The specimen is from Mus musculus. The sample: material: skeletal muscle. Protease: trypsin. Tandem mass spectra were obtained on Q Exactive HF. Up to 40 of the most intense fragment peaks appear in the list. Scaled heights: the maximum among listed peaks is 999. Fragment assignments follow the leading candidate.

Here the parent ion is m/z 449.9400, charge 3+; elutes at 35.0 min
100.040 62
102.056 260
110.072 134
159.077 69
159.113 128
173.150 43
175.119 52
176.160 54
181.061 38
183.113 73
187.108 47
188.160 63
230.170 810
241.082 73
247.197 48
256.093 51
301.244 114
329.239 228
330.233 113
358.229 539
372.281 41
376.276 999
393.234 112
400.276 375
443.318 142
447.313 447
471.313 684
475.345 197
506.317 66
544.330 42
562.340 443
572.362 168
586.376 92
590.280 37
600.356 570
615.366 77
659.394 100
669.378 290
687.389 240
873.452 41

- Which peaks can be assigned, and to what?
  y1 +K(tmt): 376.276
y2 +A: 447.313
y3 +D: 562.340
b1 +(tmt)-V: 329.239
b2 +A: 400.276
b3 +A: 471.313
b4 +E: 600.356
b5 +S: 687.389
y3-H2O: 544.330
b5-H2O: 669.378
a1: 301.244
a2: 372.281
a3: 443.318
a4: 572.362
a5: 659.394
int. SV-CO: 159.113
int. SV: 187.108
imm. E: 102.056
intact tag: 230.170

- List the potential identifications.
  (tmt)-VAAESVDAK(tmt)
Estimated confidence: 90%

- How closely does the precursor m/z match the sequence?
  The calculated m/z equals 449.9343; accordingly, the error equals +12.6 ppm.

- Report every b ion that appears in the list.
  b1, b2, b3, b4 and b5.